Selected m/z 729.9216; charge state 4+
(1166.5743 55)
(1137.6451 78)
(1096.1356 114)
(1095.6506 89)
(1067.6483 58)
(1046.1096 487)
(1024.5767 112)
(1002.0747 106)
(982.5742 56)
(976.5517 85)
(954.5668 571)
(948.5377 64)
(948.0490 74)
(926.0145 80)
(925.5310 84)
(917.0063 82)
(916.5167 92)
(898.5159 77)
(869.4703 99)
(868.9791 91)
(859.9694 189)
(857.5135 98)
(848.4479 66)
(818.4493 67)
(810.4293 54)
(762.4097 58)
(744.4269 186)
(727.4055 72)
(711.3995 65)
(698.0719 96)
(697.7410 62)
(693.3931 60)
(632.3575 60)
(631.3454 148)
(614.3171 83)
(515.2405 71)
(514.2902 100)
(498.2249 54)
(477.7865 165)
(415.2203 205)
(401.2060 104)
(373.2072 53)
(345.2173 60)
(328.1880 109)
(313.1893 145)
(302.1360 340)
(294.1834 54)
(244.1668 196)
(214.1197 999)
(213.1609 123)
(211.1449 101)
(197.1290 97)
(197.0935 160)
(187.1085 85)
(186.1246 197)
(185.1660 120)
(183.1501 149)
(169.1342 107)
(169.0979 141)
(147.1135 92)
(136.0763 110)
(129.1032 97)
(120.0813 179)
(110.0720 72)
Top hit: unknown
Measured neutral mass: 2915.657 Da

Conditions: Cleavage enzyme: trypsin. Precursor fragmentation: HCD.